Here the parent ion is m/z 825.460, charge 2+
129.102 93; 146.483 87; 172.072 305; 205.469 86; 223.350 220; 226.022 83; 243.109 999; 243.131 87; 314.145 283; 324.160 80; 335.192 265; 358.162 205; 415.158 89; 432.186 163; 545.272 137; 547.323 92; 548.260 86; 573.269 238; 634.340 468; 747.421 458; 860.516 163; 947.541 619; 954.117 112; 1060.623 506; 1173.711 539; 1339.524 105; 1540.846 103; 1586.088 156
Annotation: y3 at 335.192, y6 at 634.340, y7 at 747.421, y8 at 860.516, y9 at 947.541, y10 at 1060.623, y11 at 1173.711, b2 at 172.072, b3 at 243.109, b4 at 314.145, y1-H2O at 129.102, b6-NH3 at 573.269
Proposed peptide: NGAAYLLSLLGLETSK (very high)
Modifications: none
Calculated mass: 1648.9036 Da
Matched intensity: 72%
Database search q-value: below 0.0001
Protein match: (R)-citramalate synthase (cimA, A0A060HCK4)
Taxon: Nitrososphaera viennensis
Observed mass: 1648.905 Da
Residues the ladder does not order: N1-G2, G11-E13, T14-K16

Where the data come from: Species sampled: Nitrososphaera viennensis EN76. The study examines how the soil ammonia-oxidizing archaeon Nitrososphaera viennensis responds to copper limitation induced by the chelator TETA. Transcriptomics compared copper-limited and copper-replete cultures. Proteomics covered only two copper-limited cultures harvested on day 13, with no control proteomes. Sample conditions: strain: EN76; material: cells; treatment: copper limitation (TETA chelator); time: 13 days; extract: TRIzol protein extract. The digesting enzyme was trypsin. These spectra were measured on Q Exactive Plus. Peaks come from MaxQuant's processed lists, in which most multiply charged fragments are given as 1+.